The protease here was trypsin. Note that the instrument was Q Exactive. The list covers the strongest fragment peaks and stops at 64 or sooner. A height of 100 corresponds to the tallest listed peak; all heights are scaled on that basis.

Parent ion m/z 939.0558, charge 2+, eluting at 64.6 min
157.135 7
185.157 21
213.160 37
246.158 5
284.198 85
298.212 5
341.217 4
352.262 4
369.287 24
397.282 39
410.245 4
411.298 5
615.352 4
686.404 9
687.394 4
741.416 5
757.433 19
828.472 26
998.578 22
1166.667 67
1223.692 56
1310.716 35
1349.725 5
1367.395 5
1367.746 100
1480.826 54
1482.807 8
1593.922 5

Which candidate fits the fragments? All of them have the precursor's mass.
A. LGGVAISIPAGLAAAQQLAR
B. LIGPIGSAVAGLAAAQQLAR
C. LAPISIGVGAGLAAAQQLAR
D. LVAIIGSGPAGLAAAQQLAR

Result: D, LVAIIGSGPAGLAAAQQLAR. In terms of matched b and y ions, the counts are 7 for A, 8 for B, 6 for C and 15 for D.

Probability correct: 0.99
Ions assigned: 213.160 (b2), 246.158 (y2), 284.198 (b3), 298.212 (int. AII), 369.287 (a4), 397.282 (b4), 615.352 (y5), 686.404 (y6), 757.433 (y7), 828.472 (y8), 998.578 (y10), 1166.667 (y12), 1223.692 (y13), 1310.716 (y14), 1349.725 (y15-H2O), 1367.746 (y15), 1480.826 (y16), 1593.922 (y17)